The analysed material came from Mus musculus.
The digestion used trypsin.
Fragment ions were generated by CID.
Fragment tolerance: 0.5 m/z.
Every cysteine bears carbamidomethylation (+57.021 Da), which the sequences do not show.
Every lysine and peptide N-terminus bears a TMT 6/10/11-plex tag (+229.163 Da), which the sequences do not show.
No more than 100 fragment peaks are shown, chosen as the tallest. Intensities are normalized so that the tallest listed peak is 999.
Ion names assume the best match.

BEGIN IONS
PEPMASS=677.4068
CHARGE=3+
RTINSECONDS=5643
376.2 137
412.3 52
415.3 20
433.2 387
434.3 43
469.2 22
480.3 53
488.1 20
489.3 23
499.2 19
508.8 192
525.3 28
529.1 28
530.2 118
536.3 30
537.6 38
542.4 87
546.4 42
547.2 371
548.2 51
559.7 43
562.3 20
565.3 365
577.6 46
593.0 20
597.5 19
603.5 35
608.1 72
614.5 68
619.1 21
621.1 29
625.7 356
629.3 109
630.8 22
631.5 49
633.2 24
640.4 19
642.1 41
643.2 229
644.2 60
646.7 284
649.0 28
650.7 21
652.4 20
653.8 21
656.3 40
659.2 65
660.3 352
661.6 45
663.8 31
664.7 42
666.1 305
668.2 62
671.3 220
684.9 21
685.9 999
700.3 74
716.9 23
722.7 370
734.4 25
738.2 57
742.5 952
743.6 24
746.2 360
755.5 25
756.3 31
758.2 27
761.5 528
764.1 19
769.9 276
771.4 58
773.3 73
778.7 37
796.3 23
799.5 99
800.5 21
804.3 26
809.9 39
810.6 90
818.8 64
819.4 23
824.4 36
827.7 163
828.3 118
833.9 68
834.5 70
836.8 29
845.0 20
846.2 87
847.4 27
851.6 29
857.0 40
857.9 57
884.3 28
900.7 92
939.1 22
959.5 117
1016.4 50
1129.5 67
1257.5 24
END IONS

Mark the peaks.
y1 +K 376.2, y2 +G 433.2, y3 +N 547.2, y4 +I 660.3, y8 2+ 536.3, b7 959.5, b8 +G 1016.4, b8 2+ 508.8, b9 +L 1129.5, b9 2+ 565.3, b10 2+ +Q 629.3, b11 2+ +L 685.9, b12 2+ +I 742.5, b13 2+ +N 799.5, b14 2+ +G 827.7, y3-NH3 530.2, y14-H2O 2+ 810.6, b6-H2O 828.3, parent-H2O 3+ 671.3, y2 M+1 434.3, y3 M+1 548.2

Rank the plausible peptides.
* YAPDGIIGLQLINGK - near certain, 99%

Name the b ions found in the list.
b7, b8, b9, b10, b11, b12, b13 and b14.

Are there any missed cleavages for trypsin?
There are none.

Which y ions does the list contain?
y1, y2, y3, y4 and y8.